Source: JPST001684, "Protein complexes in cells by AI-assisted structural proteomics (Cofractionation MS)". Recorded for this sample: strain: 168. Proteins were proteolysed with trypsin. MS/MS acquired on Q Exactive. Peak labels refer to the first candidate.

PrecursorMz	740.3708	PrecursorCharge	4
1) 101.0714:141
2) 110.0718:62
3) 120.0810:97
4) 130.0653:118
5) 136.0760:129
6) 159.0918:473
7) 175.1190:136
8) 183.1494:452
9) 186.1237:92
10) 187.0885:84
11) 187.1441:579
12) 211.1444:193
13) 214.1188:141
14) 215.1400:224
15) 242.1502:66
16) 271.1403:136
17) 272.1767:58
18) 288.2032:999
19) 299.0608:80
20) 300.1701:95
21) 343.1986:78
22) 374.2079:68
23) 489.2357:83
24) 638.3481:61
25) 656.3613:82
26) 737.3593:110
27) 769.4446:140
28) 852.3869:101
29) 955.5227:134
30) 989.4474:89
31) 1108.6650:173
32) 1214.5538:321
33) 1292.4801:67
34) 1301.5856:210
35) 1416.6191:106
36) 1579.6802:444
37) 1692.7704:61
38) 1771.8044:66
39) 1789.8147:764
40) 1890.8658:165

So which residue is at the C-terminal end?
That is arginine (R).

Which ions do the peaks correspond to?
175.12 y1+ | 288.20 y2+ | 737.36 y6+ | 852.39 y7+ | 989.45 y8+ | 1214.55 y10+ | 1301.59 y11+ | 1416.62 y12+ | 1579.68 y13+ | 1692.77 y14+ | 1789.81 y15+ | 1890.87 y16+ | 215.14 b2+ | 343.20 b3+ | 656.36 b6+ | 769.44 b7+ | 955.52 b8+ | 1771.80 y15-H2O+ | 638.35 b6-H2O+ | 187.14 a2+ | 183.15 PI-CO internal | 211.14 PI internal | 242.15 LQ internal | 272.18 LW-CO internal | 300.17 LW internal | 374.21 PIY internal | 489.24 PIYD internal | 101.07 imm Q | 110.07 imm H | 136.08 imm Y | 159.09 imm W

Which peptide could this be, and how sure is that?
TLQVDVLWLTPIYDSPQHDNGYDIR
Reliability: 0.99